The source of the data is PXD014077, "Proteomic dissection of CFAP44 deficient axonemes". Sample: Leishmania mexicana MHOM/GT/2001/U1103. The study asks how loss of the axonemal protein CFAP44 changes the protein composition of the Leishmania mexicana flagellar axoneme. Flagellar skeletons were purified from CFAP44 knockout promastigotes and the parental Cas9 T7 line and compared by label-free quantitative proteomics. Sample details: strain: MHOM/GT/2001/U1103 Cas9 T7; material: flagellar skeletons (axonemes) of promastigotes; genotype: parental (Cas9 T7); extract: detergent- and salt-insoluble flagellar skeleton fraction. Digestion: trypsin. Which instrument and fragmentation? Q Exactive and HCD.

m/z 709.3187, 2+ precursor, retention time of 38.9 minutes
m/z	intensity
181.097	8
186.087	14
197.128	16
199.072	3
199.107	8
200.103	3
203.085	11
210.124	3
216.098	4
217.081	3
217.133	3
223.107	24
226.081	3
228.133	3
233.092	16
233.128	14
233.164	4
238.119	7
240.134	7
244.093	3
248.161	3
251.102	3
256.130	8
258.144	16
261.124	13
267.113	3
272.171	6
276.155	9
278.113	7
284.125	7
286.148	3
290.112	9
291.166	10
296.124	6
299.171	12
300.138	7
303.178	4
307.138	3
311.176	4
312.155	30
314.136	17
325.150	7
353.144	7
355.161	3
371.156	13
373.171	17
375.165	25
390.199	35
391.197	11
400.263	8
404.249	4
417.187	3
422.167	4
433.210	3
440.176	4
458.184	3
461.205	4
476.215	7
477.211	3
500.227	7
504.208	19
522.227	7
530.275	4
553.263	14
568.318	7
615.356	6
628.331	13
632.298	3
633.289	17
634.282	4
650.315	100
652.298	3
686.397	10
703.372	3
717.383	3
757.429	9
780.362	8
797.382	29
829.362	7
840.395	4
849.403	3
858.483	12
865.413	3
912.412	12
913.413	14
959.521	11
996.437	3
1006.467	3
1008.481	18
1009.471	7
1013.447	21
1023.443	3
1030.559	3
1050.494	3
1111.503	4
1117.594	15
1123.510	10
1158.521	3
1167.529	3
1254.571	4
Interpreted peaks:
276.16	y2 +EK
390.20	y3 +N
553.26	y4 +Y
650.32	y5 +P
797.38	y6 +F
912.41	y7 +D
1013.45	y8 +T
1167.53	y10 +GP
1254.57	y11 +S
251.10	b2 +YS
258.14	y2-H2O
373.17	y3-NH3
632.30	y5-H2O
633.29	y5-NH3
780.36	y6-NH3
996.44	y8-NH3
233.09	b2-H2O
290.11	b3-H2O
223.11	a2
238.12	internal-GPT-H2O
256.13	internal-GPT
296.12	internal-PTD-H2O
314.14	internal-PTD
371.16	internal-GPTD
375.17	internal-PYN
461.21	internal-PTDF
504.21	internal-PYNE
913.41	y7+i
Candidate sequences:
#1 YSGPTDFPYNEK | almost certain, 99%
Cleavages seen: 9 of 11
Source protein: Calpain-like cysteine peptidase (LMXM_20_1280, E9AUR8)
Location: 14-25
Organism: Leishmania mexicana